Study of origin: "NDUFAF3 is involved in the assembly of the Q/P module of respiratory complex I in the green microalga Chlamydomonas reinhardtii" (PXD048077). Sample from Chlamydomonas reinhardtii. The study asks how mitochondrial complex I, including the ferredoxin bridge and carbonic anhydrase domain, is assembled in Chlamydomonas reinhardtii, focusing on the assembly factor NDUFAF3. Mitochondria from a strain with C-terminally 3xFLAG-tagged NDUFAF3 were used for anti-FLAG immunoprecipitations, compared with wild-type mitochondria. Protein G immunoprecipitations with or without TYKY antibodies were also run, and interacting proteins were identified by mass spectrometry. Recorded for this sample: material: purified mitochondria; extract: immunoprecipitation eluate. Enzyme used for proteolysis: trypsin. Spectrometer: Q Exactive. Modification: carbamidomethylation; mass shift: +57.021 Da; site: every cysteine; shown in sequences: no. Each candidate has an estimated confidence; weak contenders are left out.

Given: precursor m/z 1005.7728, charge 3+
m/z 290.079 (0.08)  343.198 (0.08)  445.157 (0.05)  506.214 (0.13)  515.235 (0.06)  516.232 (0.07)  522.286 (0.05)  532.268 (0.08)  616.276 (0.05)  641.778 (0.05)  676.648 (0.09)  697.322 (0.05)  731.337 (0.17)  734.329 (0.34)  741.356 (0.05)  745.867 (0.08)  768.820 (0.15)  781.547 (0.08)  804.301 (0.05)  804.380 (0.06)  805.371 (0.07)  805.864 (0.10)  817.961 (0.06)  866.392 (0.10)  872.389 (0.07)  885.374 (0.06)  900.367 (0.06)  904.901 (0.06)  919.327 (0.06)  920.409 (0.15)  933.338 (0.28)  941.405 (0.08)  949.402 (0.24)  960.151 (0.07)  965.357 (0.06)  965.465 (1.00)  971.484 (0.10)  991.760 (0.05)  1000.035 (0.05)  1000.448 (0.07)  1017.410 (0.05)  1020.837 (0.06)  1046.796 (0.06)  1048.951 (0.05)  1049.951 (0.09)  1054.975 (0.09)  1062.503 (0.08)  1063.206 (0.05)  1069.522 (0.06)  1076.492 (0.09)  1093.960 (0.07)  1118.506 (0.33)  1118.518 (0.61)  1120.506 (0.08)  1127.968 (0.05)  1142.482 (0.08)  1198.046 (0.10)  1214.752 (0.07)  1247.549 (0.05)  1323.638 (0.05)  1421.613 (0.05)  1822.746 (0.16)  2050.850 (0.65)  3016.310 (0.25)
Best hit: DVWWHAAVPMQSAECEPTWLDSEDR (confidence 90%)
Modifications: only the fixed ones | Elemental formula: C132H187N35O43S2 | Monoisotopic mass: 3014.2963 Da | Precursor mass error: +0.1 ppm | Explained intensity: 48% | Bonds covered: 11 of 24 | Precursor neutral mass: 3014.297 Da
Ion assignments:
506.214: y4
734.329: y6
920.409: y7
1118.506: y9
1247.549: y10
768.820: y12²⁺
1822.746: y15
2050.850: y17
866.392: b7
965.465: b8
1062.503: b9
949.402: b16²⁺
1198.046: b20²⁺
1017.410: y17-NH3²⁺
731.337: b13-H2O²⁺
290.079: internal-EC